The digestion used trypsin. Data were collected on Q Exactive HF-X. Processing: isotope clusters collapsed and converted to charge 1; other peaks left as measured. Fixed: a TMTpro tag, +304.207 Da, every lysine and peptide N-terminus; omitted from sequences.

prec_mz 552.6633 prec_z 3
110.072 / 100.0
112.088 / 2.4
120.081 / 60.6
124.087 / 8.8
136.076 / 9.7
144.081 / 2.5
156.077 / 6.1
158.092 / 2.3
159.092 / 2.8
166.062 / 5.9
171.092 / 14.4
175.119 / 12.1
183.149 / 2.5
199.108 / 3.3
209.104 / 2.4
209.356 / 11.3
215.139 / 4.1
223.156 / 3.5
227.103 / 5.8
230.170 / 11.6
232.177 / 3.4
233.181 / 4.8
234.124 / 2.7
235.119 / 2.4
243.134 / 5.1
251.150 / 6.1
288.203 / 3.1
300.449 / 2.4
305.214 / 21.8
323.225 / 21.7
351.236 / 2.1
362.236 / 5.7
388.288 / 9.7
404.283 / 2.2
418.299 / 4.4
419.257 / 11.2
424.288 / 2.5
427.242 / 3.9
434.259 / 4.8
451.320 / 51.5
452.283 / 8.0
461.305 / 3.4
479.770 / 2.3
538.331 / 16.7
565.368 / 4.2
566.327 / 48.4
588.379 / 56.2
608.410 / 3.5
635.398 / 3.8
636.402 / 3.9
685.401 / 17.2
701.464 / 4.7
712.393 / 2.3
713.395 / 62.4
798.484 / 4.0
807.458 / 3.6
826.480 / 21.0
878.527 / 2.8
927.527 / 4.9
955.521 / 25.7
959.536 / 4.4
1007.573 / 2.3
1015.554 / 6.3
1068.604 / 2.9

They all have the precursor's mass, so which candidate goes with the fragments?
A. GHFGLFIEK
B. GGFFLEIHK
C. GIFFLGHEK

B, i.e. GGFFLEIHK. Count the b and y ions that match: 2 for A, 11 for B and 2 for C.

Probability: 99%
Annotation:
110.072  imm. H
120.081  imm. F
215.139  int(LE-CO)
223.156  int(IH-CO)
243.134  int(LE)
251.150  int(IH)
305.214  whole tag
351.236  y(3)++
362.236  b(1)+
419.257  b(2)+
451.320  y(1)+
538.331  a(3)+
566.327  b(3)+
588.379  y(2)+
685.401  a(4)+
701.464  y(3)+
713.395  b(4)+
798.484  a(5)+
826.480  b(5)+
927.527  a(6)+
955.521  b(6)+
1068.604  b(7)+